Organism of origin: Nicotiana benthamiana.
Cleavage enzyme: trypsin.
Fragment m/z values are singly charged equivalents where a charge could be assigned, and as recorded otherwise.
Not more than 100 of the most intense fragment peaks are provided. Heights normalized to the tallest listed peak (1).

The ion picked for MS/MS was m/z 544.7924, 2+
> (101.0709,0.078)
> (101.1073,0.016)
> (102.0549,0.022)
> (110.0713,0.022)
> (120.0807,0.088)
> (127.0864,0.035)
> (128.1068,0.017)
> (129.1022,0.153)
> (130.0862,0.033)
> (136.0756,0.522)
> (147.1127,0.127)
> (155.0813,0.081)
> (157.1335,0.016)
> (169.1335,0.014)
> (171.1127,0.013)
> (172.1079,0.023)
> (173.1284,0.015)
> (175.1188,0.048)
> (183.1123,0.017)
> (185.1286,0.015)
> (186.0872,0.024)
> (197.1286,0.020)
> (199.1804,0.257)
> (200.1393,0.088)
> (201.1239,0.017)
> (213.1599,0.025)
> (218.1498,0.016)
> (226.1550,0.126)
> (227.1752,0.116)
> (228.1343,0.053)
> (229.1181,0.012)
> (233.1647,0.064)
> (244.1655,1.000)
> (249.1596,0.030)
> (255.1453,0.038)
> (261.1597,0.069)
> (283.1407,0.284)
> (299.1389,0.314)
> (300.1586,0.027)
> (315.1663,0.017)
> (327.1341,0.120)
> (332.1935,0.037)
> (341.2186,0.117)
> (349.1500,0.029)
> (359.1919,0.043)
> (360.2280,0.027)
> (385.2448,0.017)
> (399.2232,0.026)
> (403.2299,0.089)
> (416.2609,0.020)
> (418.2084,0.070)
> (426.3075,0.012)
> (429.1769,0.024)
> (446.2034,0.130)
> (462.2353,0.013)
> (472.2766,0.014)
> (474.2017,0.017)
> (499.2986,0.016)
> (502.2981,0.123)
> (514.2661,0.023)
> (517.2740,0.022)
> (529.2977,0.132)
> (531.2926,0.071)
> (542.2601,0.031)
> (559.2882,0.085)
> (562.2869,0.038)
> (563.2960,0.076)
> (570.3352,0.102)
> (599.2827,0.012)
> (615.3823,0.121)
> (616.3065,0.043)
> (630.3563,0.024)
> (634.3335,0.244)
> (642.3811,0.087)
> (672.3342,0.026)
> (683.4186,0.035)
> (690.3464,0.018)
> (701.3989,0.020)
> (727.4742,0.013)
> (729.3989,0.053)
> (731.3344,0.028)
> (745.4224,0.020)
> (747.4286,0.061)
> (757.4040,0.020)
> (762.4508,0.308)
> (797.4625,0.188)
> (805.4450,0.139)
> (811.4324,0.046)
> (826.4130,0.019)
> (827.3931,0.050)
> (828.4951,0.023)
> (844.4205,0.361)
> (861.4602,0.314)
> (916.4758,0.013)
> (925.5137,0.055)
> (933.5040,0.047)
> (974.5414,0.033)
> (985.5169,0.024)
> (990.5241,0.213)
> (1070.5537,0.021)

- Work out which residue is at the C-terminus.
  Lysine (K)

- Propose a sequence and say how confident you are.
  1) YYFLVANAK	99%

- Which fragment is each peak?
  147.1127 (y1+), 218.1498 (y2+), 332.1935 (y3+), 403.2299 (y4+), 502.2981 (y5+), 615.3823 (y6+), 762.4508 (y7+), 925.5137 (y8+), 327.1341 (b2+), 474.2017 (b3+), 129.1022 (y1-H2O+), 130.0862 (y1-NH3+), 200.1393 (y2-H2O+), 201.1239 (y2-NH3+), 315.1663 (y3-NH3+), 745.4224 (y7-NH3+), 299.1389 (a2+), 446.2034 (a3+), 360.2280 (FLV internal), 101.1073 (immonium K), 120.0807 (immonium F), 136.0756 (immonium Y)

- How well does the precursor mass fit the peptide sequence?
  The theoretical m/z is 544.7924, which gives an error of 0.0 ppm.